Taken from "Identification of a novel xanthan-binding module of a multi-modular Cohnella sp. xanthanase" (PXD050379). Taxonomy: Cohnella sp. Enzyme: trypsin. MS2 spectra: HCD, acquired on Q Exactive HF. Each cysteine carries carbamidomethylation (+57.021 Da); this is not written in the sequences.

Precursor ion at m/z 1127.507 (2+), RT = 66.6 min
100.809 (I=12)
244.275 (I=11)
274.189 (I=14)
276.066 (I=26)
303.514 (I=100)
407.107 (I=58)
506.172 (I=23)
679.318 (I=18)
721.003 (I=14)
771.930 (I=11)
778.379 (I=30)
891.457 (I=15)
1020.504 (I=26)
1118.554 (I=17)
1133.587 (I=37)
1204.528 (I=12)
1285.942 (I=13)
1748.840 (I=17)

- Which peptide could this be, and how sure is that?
  CDMVEDEELLELVEM[+15.9949]EVR
ID confidence: firm, 99%
Alternatives: n/a

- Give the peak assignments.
  274.189 [y2], 679.318 [y5], 778.379 [y6], 891.457 [y7], 1020.504 [y8], 1133.587 [y9], 1748.840 [y14], 276.066 [b2], 407.107 [b3], 506.172 [b4]

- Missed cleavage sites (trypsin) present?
  There are none.

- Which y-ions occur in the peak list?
  y2, y5, y6, y7, y8, y9 and y14.

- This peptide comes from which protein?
  Elongation factor Tu (tuf, A0A3D9HUE5, Cohnella phaseoli), residues 139 to 156; number of other genes with the same peptide: 1.